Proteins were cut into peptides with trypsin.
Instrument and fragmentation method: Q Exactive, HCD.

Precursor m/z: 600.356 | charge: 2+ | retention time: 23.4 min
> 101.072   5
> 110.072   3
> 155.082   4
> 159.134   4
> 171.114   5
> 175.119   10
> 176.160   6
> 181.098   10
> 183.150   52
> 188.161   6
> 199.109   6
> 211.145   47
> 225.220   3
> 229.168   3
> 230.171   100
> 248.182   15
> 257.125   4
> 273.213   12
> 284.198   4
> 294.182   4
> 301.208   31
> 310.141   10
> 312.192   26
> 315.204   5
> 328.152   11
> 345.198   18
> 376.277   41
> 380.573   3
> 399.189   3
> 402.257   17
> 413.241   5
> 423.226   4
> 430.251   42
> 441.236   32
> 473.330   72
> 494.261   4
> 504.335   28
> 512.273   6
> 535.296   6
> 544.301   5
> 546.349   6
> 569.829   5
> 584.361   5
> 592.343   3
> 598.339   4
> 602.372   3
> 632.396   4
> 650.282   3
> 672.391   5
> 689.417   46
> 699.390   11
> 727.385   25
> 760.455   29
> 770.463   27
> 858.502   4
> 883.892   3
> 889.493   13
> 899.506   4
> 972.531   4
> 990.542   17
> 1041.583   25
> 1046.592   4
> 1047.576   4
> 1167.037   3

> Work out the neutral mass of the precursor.
Using (m/z − 1.00728) × 2, the mass is 1198.697 Da.

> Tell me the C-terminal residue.
Lysine, i.e. K.

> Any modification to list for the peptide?
Yes, it is modified: a TMT 6/10/11-plex tag on the N-terminus and a TMT 6/10/11-plex tag on K7.

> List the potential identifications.
(+229.16)-AEPAEPK(+229.16)
Match confidence: 95%

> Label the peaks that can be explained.
376.28,y1
473.33,y2
602.37,y3
770.46,y5
899.51,y6
301.21,b1
430.25,b2
598.34,b4
727.39,b5
584.36,y3-H2O
273.21,a1
402.26,a2
699.39,a5
230.17,whole tag

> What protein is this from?
Microtubule-associated protein 1Aa (A0A669E0W8), residues 678 to 684 (shared; other genes: 1).

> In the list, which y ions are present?
y1, y2, y3, y5 and y6.

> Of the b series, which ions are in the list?
b1, b2, b4 and b5.